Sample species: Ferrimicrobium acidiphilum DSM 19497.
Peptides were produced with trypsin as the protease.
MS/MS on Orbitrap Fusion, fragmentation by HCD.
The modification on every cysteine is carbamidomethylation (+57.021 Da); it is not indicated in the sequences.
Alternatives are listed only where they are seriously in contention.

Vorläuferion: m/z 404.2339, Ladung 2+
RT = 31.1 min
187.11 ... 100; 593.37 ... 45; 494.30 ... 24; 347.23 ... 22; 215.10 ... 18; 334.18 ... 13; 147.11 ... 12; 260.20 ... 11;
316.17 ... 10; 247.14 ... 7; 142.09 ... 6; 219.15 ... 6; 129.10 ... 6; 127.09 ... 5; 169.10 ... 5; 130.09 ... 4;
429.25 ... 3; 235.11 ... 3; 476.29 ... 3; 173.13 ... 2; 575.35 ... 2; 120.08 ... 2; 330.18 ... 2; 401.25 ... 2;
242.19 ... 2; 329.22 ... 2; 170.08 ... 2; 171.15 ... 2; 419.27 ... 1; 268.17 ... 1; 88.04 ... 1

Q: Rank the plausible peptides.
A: DVVFSLK
How sure: 0.99

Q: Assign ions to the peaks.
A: 88.04 (a1), 120.08 (Imm-F), 129.10 (y1-H2O), 130.09 (y1-NH3), 147.11 (y1), 187.11 (a2), 215.10 (b2), 219.15 (int. VF-CO), 235.11 (int. FS), 242.19 (y2-H2O), 247.14 (int. VF), 260.20 (y2), 316.17 (int. VFS-H2O), 329.22 (y3-H2O), 334.18 (int. VFS), 347.23 (y3), 476.29 (y4-H2O), 494.30 (y4), 575.35 (y5-H2O), 593.37 (y5)

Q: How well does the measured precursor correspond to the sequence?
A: From the calculated m/z, 404.2342, an error of -0.7 ppm follows.

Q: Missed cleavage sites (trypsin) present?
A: No.

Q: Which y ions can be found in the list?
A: y1, y2, y3, y4 and y5.